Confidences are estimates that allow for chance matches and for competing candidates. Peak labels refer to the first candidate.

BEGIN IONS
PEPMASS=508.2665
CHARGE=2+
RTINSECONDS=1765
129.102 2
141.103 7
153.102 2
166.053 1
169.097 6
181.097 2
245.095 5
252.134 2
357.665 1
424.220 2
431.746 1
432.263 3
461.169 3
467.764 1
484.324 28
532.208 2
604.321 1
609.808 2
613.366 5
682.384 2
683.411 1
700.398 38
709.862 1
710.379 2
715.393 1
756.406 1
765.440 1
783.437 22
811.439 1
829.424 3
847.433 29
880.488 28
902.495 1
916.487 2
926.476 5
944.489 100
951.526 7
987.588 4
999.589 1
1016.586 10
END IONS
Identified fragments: 141.103 a2 | 169.097 b2 | 245.095 internal PM[+15.9949] | 252.134 b3-CH4SO | 424.220 y7²⁺ | 461.169 internal PM[+15.9949]SE | 484.324 y4 | 532.208 b5 | 613.366 y5 | 682.384 y6-H2O | 700.398 y6 | 783.437 y7-CH4SO | 829.424 y7-H2O | 847.433 y7 | 880.488 y8-CH4SO | 926.476 y8-H2O | 944.489 y8
Matches:
#1 APM[+15.9949]SEPRVL	99%
Monoisotopic mass: 1014.5168 Da
Precursor mass error: +1.6 ppm
Bond coverage: 5 of 8
Neutral mass: 1014.518 Da
Order taken from the database: P6-L9

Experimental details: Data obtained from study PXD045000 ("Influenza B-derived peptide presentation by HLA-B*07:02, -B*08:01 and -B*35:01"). Taxon: Homo sapiens. The sample: strain: C1R.B*07:02; material: B-lymphoblastoid cells; genotype: transfected with HLA-B*07:02; treatment: uninfected; extract: HLA class I peptides immunopurified with W6/32 antibody; fraction: pool 4. Data were acquired on peptides that had not been treated with a protease. Acquired on Q Exactive.